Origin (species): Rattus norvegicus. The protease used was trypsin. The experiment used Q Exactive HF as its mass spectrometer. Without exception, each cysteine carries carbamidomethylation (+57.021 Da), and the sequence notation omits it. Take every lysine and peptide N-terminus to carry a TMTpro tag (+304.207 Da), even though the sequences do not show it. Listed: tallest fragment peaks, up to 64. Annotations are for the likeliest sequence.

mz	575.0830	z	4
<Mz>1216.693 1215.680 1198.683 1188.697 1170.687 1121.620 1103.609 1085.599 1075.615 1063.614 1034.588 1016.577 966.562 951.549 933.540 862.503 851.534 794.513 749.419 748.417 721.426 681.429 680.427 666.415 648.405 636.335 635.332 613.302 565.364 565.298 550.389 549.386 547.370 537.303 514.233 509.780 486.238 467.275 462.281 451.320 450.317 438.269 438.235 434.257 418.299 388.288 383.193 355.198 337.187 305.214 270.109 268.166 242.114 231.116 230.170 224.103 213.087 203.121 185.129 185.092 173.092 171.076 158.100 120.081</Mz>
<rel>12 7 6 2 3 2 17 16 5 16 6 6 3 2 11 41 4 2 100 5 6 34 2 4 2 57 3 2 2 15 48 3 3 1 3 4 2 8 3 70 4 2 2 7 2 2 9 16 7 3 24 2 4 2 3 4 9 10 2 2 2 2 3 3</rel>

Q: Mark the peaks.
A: y1 +K at 451.320; y2 +V at 550.389; y3 +M at 681.429; y4 +I at 794.513; y5 +G at 851.534; y6 +D at 966.562; y7 +P at 1063.614; b1 +E at 434.257; b2 +M at 565.298; b3 +A at 636.335; b4 +L at 749.419; b5 +L at 862.503; b6 +A at 933.540; b7 +T at 1034.588; b8 +S at 1121.620; b7-H2O at 1016.577; b8-H2O at 1103.609; b9-H2O at 1216.693; a2 at 537.303; a4 at 721.426; int(AT) at 173.092; int(PD-CO) at 185.092; int(AL) at 185.129; int(MV-CO) at 203.121; int(PD) at 213.087; int(MV) at 231.116; int(PDG) at 270.109; int(LPDG) at 383.193; int(PDGIM) at 514.233; int(PDGIMV) at 613.302; intact tag at 305.214

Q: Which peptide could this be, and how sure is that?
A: EMALLATSLPDGIMVK, confident, 99%